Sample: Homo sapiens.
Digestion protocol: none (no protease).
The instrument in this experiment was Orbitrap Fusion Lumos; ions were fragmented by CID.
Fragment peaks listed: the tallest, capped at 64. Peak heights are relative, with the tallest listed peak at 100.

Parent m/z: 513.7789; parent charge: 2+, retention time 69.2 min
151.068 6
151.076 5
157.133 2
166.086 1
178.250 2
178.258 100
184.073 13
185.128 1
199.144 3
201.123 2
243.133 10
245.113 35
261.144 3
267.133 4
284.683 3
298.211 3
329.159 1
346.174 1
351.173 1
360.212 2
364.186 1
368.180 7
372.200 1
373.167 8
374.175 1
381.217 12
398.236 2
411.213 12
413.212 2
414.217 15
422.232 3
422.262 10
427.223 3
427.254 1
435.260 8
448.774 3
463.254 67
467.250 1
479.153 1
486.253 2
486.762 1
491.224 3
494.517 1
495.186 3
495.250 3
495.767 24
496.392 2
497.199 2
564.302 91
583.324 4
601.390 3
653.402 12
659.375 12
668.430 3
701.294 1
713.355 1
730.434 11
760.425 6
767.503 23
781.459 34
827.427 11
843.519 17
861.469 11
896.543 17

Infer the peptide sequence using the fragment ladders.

The precursor at m/z 513.7789 with charge 2+ has a neutral mass of 1025.543 Da.

In the y series, reading runs from the C-terminus and begins at water plus a proton (19.018):
y1 166.086: +147.068 = F
y2 267.133: +101.047 = T
y3 368.180: +101.047 = T
y4 467.250: +99.070 = V
y5 564.302: +97.052 = P
MH+ minus the last y ion: 462.25 = unidentified residues

In the b series, reading runs from the N-terminus and begins at a proton (1.007):
b2 201.123: +200.116 = maybe L/I + S, or T + V; order not shown
b3 364.186: +163.063 = Y
b4 463.254: +99.068 = V
b6 659.375: +196.121 = maybe P + V; order not shown
b7 760.425: +101.050 = T
b8 861.469: +101.044 = T
Step from the last b ion to MH+ less water: 147.07 = F

The steps fix [200.116 Da]YVPVTTF, where a mass stands for residues that they leave open.

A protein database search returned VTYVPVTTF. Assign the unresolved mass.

VT weighs 200.116, for the gap of 200.116.
Calculated mass 1025.543 Da; observed 1025.543 Da.

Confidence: confident, 99%
Explained peaks: 166.086: y1, 201.123: b2, 267.133: y2, 346.174: b3-H2O, 364.186: b3, 368.180: y3, 435.260: a4, 463.254: b4, 467.250: y4, 564.302: y5, 659.375: b6, 760.425: b7, 861.469: b8
Further peaks fit a co-eluting peptide: ALIEKLVEL, charge 2, m/z 514.32; its peaks: 185.128: b2, 261.144: y2, 298.211: b3, 360.212: y3, 427.254: b4, 601.390: y5, 668.430: b6, 730.434: y6, 767.503: b7, 843.519: y7, 896.543: b8